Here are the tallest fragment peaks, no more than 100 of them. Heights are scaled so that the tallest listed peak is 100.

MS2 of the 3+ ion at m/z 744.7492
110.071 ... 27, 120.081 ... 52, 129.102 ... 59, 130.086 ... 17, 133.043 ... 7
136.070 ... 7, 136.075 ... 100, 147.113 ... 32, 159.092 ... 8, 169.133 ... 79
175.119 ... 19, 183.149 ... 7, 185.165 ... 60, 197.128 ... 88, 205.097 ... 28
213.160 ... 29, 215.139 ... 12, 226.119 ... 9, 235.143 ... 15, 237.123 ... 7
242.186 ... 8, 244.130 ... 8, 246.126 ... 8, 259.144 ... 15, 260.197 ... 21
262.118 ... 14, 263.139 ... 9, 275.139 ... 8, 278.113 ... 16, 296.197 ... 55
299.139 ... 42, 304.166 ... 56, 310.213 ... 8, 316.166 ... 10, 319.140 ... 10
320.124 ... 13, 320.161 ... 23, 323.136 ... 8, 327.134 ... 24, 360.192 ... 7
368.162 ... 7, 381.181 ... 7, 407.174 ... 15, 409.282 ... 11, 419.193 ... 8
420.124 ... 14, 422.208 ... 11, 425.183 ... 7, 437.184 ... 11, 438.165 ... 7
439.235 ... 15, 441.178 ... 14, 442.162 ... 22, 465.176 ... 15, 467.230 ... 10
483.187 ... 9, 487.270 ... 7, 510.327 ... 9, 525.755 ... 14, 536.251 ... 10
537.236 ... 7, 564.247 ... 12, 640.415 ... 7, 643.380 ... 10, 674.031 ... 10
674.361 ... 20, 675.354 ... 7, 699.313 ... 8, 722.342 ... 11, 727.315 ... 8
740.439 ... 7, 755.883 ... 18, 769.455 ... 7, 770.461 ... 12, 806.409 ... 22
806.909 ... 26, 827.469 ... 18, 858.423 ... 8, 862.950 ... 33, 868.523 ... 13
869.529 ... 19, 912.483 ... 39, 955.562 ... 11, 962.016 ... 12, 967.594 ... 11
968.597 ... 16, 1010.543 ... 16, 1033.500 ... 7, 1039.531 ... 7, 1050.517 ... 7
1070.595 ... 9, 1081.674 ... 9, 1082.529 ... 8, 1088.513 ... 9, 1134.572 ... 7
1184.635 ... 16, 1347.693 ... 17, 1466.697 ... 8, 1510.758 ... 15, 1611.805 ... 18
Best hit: VLPVVITYYNDKSFSFVIK
Chance of being right: 0.99
Formula: C109H166N22O28
Matched intensity: 44%
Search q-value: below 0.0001
From protein: Large ribosomal subunit protein uL11 (rplK, A0A0H5B2V0)
Protein positions: 53-71
Species: Prevotella intermedia
Residues whose order the peaks leave open: V1-L2, F14-V17
Interpreted peaks: imm. Y at 136.075, a_2 at 185.165, y_1-H2O at 129.102, internal PVV at 296.197, imm. F at 120.081, y_15²⁺ at 912.483, y_14²⁺ at 862.950, y_1 at 147.113, b_2 at 213.160, y_13²⁺ M+1 at 806.909, y_13²⁺ at 806.409, y_2 at 260.197, y_17³⁺ M+1 at 674.361, y_12²⁺ at 755.883, y_7 at 827.469, y_13 at 1611.805, y_1-NH3 at 130.086, y_11 at 1347.693, y_10 at 1184.635, y_17²⁺ at 1010.543, y_12 at 1510.758, internal YYN at 441.178, y_16²⁺ at 962.016, y_8 at 955.562, b_4 at 409.282, y_17³⁺ at 674.031, internal PVVIT at 510.327, y_9 at 1070.595, y_2-H2O at 242.186, b_3 at 310.213, y_6 at 740.439

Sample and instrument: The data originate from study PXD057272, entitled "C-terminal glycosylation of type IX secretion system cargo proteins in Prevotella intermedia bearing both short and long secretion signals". The sample was obtained from Prevotella intermedia ATCC 25611 = DSM 20706. Experimental condition: strain: ATCC 25611; medium: brain-heart infusion and tryptic soy broth with hemin, vitamin K and cysteine; time: 24 h growth. Digested with trypsin. Source instrument: Orbitrap Fusion Lumos.